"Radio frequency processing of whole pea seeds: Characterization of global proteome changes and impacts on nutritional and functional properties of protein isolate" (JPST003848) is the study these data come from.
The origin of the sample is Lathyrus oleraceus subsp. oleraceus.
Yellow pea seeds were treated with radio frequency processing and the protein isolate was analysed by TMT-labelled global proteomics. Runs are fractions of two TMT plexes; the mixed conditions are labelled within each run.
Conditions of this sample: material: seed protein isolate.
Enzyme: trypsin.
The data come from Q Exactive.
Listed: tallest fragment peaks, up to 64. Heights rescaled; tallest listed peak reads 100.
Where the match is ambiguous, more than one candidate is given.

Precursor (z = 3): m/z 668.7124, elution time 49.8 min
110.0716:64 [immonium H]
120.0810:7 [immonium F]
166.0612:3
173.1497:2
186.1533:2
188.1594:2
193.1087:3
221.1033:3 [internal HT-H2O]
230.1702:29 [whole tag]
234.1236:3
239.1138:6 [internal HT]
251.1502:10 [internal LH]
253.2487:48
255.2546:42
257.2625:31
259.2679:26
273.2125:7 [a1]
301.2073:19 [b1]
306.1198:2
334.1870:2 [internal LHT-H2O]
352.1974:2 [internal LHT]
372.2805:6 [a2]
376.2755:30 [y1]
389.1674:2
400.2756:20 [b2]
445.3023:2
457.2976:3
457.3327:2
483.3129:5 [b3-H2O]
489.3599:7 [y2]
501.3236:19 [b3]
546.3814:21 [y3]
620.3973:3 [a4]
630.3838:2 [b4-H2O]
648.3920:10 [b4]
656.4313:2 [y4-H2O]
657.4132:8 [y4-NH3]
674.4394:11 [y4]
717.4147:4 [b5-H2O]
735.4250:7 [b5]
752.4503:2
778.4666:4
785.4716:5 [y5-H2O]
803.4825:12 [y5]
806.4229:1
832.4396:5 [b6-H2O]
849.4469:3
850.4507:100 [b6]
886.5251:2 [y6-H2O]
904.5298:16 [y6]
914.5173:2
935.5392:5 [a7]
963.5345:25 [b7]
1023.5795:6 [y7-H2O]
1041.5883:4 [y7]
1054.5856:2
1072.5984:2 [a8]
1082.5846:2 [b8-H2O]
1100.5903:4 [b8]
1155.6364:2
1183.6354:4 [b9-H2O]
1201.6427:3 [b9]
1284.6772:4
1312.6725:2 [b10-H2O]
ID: [TMT6plex]-AVTFSDLHTEQGIK[TMT6plex]
How sure: firm
Modified residues: a TMT 6/10/11-plex tag on the N-terminus and a TMT 6/10/11-plex tag on K14
Formula: C84[13C]8H148N20[15N]2O27
Error: +3.0 ppm
Share of listed intensity explained: 72%
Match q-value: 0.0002
Protein: Translation elongation factor EF1B beta/delta subunit guanine nucleotide exchange domain-containing protein (KIW84_020638, A0A9D4Y628)
Position in protein: 2-15